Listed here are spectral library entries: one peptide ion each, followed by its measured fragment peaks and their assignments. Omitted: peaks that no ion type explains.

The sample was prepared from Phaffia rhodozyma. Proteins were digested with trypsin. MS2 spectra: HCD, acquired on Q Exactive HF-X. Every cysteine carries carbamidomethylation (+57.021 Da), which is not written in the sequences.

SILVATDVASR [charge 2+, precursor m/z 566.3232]
173.128	92.8 <a2>
175.119	32.9 <y1>
185.165	27.7 <internal LV-28>
201.123	84.0 <b2>
213.160	15.6 <internal LV>
314.207	46.2 <b3>
432.255	25.6 <y4>
547.282	12.0 <y5>
648.331	32.6 <y6>
719.368	100.0 <y7>
818.437	63.1 <y8>
931.520	44.0 <y9>
ID confidence: secure

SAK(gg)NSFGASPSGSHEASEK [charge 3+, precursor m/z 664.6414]
120.081	16.1 <imm(F)>
129.102	29.4 <y1-18>
131.081	21.8 <a2>
147.113	14.0 <y1>
159.077	20.2 <b2>
401.216	48.5 <b3>
434.222	13.9 <y4>
505.730	14.6 <y10-18^2+>
514.735	100.0 <y10^2+>
558.250	32.1 <y11^2+>
622.281	20.7 <y13^2+>
700.323	15.2 <y6>
739.326	14.8 <y15^2+>
844.379	23.1 <y8>
1028.463	64.3 <y10>
1115.488	16.1 <y11>
ID confidence: secure